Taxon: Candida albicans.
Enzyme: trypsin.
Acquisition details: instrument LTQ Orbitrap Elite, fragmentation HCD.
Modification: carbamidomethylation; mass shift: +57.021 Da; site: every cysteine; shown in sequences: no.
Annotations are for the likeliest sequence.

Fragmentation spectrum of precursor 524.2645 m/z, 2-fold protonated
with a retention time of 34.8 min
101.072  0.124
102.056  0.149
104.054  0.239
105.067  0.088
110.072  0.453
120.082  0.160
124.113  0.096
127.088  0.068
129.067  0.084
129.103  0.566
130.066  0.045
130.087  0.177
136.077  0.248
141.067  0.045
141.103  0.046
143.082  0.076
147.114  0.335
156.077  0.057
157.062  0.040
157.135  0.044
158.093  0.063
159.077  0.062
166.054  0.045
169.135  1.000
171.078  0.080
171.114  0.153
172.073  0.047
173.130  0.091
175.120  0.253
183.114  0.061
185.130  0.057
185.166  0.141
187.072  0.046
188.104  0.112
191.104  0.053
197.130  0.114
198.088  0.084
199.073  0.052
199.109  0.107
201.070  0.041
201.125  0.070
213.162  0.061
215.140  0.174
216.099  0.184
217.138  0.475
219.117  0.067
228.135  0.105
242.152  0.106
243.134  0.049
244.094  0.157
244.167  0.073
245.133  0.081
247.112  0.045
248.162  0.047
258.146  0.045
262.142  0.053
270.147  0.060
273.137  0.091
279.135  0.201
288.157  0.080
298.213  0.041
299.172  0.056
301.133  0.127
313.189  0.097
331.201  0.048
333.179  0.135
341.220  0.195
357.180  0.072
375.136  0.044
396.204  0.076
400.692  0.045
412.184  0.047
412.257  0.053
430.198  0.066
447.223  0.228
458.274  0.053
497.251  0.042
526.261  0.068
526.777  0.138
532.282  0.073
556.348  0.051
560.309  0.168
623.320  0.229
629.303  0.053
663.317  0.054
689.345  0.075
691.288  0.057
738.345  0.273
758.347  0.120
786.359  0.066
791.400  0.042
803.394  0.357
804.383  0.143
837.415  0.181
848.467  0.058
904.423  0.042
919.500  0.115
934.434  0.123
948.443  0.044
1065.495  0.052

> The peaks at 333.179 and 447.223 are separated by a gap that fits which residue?
They sit 114.044 apart, and that matches asparagine (N) (residue mass 114.043).

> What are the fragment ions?
147.114 y1, 333.179 y3, 447.223 y4, 560.309 y5, 689.345 y6, 803.394 y7, 934.434 y8, 245.133 b2, 129.103 y1-H2O, 130.087 y1-NH3, 258.146 y2-H2O, 430.198 y4-NH3, 217.138 a2, 357.180 internal-NEI, 375.136 internal-MNE, 102.056 immonium E, 104.054 immonium M

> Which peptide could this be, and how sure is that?
LMNEINGEK - high, 99%

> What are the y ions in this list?
y1, y3, y4, y5, y6, y7 and y8.

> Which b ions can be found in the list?
b2.